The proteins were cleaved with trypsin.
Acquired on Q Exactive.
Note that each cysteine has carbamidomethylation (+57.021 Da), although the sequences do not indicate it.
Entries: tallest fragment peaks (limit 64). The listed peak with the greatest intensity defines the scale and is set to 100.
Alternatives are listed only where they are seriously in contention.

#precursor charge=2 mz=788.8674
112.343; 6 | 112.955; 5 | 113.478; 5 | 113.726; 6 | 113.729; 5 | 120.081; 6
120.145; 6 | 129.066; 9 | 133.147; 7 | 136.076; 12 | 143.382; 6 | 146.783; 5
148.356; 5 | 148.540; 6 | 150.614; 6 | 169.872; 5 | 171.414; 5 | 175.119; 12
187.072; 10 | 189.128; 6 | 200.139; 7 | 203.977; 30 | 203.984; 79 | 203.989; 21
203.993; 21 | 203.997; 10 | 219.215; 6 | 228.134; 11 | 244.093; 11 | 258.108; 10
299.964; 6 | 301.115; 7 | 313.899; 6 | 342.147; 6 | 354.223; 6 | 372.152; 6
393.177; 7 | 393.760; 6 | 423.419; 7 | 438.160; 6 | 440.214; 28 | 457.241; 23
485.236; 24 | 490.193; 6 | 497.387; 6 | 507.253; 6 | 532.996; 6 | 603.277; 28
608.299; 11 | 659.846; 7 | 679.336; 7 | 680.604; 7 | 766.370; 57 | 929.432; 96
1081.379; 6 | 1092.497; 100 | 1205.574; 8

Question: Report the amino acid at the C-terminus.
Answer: Arginine [R].

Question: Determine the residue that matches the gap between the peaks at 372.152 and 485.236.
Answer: For a gap of 113.084, the match is leucine or isoleucine (L/I), with residue mass 113.084.

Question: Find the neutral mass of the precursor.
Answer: Taking the proton mass 1.00728 off the m/z and then multiplying by 2 gives 1575.720 Da.

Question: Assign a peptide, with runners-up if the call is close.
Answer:
1. AGENLYYSATTSGSR, probability 0.99

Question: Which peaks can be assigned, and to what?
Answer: 129.066: b2, 136.076: Y immonium, 175.119: y1, 187.072: internal GE, 200.139: internal NL-CO, 228.134: internal NL, 244.093: internal EN, 258.108: b3, 301.115: internal GEN, 372.152: b4, 457.241: a5, 485.236: b5, 507.253: y5, 608.299: y6, 679.336: y7, 766.370: y8, 929.432: y9, 1092.497: y10, 1205.574: y11

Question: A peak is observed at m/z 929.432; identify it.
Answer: The ion y9 gives the peak at m/z 929.432; it corresponds to the last 9 residues (YSATTSGSR), charge 1+.